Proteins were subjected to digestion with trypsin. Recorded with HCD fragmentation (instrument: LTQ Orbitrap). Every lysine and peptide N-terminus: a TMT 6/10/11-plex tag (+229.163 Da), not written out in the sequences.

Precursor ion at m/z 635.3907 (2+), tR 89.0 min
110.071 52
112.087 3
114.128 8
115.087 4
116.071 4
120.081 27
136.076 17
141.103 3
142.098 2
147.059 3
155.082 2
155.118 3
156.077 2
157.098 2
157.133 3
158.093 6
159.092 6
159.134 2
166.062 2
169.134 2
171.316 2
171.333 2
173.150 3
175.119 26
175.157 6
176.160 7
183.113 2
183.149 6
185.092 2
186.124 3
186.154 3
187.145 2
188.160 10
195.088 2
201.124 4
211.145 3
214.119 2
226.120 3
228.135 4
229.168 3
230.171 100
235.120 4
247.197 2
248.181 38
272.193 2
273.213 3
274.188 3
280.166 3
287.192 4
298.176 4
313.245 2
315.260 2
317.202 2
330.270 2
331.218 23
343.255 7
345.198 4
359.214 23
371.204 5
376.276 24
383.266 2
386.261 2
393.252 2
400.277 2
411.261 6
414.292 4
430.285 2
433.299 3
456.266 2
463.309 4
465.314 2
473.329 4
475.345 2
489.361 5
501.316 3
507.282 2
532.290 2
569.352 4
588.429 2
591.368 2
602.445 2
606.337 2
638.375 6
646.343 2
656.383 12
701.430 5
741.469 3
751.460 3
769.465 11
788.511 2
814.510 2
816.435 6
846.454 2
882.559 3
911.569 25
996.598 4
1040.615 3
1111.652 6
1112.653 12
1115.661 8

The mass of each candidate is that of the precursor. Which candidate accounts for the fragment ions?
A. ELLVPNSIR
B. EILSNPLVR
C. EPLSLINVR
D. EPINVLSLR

C, that is, EPLSLINVR. Matches (b and y ions) = 3 for A, 5 for B, 13 for C and 7 for D.

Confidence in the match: 0.99
Peaks accounted for:
ion	m/z
Imm-R-NH3	112.087
y1-NH3	158.093
y1	175.119
whole tag	230.171
y2	274.188
int. PLS-H2O	280.166
int. PLS	298.176
a1	331.218
b1	359.214
y3-NH3	371.204
int. PLSL	411.261
b2	456.266
y4	501.316
b3	569.352
b4-H2O	638.375
b4	656.383
y6	701.430
a5	741.469
b5-H2O	751.460
b5	769.465
y7	814.510
b6	882.559
y8	911.569
b7	996.598